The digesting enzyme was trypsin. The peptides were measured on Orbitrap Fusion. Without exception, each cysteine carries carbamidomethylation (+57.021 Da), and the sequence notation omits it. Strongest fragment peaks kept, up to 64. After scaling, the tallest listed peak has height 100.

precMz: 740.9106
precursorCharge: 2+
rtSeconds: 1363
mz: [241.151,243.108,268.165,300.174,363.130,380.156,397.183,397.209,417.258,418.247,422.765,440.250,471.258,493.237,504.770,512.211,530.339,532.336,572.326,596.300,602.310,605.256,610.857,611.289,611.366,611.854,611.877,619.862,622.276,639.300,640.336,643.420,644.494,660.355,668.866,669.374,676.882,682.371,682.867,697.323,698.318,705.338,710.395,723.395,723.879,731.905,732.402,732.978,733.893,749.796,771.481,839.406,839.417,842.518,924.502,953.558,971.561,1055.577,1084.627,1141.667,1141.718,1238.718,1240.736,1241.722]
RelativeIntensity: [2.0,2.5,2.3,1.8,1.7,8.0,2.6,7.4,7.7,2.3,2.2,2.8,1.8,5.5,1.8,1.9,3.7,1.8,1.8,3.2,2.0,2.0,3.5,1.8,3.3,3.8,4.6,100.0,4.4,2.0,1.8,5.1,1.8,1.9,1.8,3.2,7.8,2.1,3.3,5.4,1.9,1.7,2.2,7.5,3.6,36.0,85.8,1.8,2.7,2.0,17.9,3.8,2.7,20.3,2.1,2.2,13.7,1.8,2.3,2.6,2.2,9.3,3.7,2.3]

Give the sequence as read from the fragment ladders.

Charge 2+ and m/z 740.9106 put the neutral mass of the precursor at 1479.807 Da.

Starting from water plus a proton (19.018), the y series reads from the C-terminus:
y(n) 417.258: +398.240 = an unresolved gap
y(n) 530.339: +113.081 = L/I
y(n) 643.420: +113.081 = L/I
y(n) 771.481: +128.061 = Q
y(n) 842.518: +71.037 = A
y(n) 971.561: +129.043 = E
y(n) 1141.667: +170.106 = possibly A + V, or G + L/I (order not shown)
y(n) 1238.718: +97.051 = P
Mass difference, last y ion to MH+: 242.10 = possibly N + Q (order not shown)

Starting from a proton (1.007), the b series reads from the N-terminus:
b2 243.108: +242.101 = possibly N + Q (order not shown)
b4 397.183: +154.075 = possibly G + P (order not shown)
b6 639.300: +242.117 = possibly E + L/I, or N + Q (order not shown)

Joining the ladders at b 397.183 and y 1141.667: 57.03 = G
Joining the ladders at b 397.183 and y 971.561: 113.08 = L/I

From these steps alone: [242.101 Da]PGLEAQLL[398.240 Da]. L = Leu or Ile.

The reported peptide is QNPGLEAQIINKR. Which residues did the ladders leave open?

242.101: QN, 242.102 by calculation
398.240: NKR, 398.239 by calculation
Peptide mass: 1479.816 Da (calculated).

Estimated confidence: firm
Fragment annotation:
- 619.862: y11++
- 732.402: parent-NH3++
- 731.905: parent-H2O++
- 842.518: y7
- 771.481: y6
- 971.561: y8
- 1238.718: y11
- 380.156: b4-NH3
- 676.882: y12++
- 417.258: y3
- 397.209: internal PGLE
- 493.237: b5-NH3
- 643.420: y5
- 622.276: b6-NH3
- 530.339: y4
- 610.857: y11-H2O++
- 596.300: internal PGLEAQ
- 1141.667: y10
- 397.183: b4
- 243.108: b2
- 268.165: internal PGL
- 953.558: y8-H2O
- 639.300: b6